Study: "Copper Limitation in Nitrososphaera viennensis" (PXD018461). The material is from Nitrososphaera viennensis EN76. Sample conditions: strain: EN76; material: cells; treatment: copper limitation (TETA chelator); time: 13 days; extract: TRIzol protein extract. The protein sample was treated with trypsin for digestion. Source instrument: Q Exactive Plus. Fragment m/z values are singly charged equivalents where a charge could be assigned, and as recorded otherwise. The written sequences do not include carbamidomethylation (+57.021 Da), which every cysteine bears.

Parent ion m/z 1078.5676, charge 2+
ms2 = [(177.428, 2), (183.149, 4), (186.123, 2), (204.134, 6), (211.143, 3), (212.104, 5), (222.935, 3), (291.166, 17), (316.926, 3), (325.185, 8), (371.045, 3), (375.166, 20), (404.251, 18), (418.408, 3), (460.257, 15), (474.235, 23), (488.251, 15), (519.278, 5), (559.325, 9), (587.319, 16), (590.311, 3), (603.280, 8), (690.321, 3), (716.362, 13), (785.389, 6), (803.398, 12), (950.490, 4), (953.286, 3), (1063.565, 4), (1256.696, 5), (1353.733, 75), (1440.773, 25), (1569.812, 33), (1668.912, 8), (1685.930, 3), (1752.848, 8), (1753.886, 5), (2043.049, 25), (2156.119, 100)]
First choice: IPNYVESPPAKQEIADLSGK
Chance of being right: 99%
Mods: none; Elemental formula: C96H154N24O32; Theoretical neutral mass: 2155.1161 Da; Cleavages seen: 13 of 19; From protein: 2:oxoacid-ferredoxin oxidoreductase, beta subunit (NVIE_029490, A0A060HW13); Position in protein: 287-306
What each peak is:
| m/z | ion |
|---|---|
| 183.149 | a2 |
| 186.123 | y2-18 |
| 204.134 | y2 |
| 211.143 | b2 |
| 212.104 | PN internal |
| 291.166 | y3 |
| 325.185 | b3 |
| 375.166 | PNY internal |
| 404.251 | y4 |
| 460.257 | a4 |
| 474.235 | PNYV internal |
| 488.251 | b4 |
| 519.278 | y5 |
| 559.325 | a5 |
| 587.319 | b5 |
| 590.311 | y6 |
| 603.280 | PNYVE internal |
| 716.362 | b6 |
| 785.389 | b7-18 |
| 803.398 | b7 |
| 1256.696 | y12 |
| 1353.733 | y13 |
| 1440.773 | y14 |
| 1569.812 | y15 |
| 1668.912 | y16 |
| 2043.049 | y19 |
| 2156.119 | p |